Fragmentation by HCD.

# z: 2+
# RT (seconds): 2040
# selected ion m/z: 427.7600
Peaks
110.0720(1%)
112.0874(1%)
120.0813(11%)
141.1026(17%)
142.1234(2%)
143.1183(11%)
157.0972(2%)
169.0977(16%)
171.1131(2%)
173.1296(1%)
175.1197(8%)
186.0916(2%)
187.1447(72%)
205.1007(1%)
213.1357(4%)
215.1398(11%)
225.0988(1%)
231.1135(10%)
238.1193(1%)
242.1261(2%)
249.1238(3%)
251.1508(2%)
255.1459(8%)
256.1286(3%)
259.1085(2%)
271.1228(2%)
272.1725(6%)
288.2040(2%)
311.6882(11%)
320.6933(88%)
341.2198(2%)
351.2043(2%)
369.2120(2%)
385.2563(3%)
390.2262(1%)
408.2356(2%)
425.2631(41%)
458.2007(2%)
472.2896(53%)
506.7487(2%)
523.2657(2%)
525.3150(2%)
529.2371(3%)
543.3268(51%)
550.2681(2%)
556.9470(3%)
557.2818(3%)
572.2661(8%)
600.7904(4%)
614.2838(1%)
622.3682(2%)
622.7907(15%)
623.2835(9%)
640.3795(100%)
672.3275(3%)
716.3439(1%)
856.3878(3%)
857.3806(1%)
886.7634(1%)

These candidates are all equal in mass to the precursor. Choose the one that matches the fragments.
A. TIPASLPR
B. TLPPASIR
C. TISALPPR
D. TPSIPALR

A.

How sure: 0.99
Identified fragments: 112.09: imm(R-NH3), 141.10: internal-PA-CO, 169.10: internal-PA, 175.12: y1, 187.14: a2, 215.14: b2, 238.12: internal-PAS-H2O, 255.15: y2-NH3, 256.13: internal-PAS, 272.17: y2, 311.69: y6-H2O++, 320.69: y6++, 369.21: internal-IPAS, 385.26: y3, 472.29: y4, 525.32: y5-H2O, 543.33: y5, 622.37: y6-H2O, 640.38: y6